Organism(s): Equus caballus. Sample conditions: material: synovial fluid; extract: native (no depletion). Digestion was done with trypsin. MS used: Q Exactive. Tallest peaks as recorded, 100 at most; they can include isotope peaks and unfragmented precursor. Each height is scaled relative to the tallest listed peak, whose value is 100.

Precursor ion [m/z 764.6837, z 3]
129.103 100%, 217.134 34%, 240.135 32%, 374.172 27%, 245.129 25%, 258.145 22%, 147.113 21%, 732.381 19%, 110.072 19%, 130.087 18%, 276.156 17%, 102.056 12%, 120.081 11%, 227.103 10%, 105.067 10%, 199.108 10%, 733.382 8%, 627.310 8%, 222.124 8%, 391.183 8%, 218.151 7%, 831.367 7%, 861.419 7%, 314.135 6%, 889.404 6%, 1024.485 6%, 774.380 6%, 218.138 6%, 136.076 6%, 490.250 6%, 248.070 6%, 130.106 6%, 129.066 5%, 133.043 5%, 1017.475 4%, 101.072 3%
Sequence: EKPFEPESTTEQDFHVDEK, near certain
Modified residues: none
Elemental formula: C100H146N24O38
Calculated mass: 2291.0230 Da
Explained intensity: 82%
Bond coverage: 9 of 18
Measured neutral mass: 2291.029 Da
Order not shown by the fragments: E1-K2, P3-E5, P6-Q12
Matched peaks:
- immonium Q, 101.072
- a1, 102.056
- immonium H, 110.072
- immonium F, 120.081
- y1-H2O, 129.103
- y1-NH3, 130.087
- y1-H2O iso1, 130.106
- y1, 147.113
- EP-CO internal, 199.108
- PF-CO internal, 217.134
- PF-CO internal iso1, 218.138
- EP internal, 227.103
- b2-H2O, 240.135
- PF internal, 245.129
- b2, 258.145
- y2, 276.156
- PES internal, 314.135
- PFE internal, 374.172
- y3, 391.183
- y4, 490.250
- y5, 627.310
- y6, 774.380
- y14++, 831.367
- y7, 889.404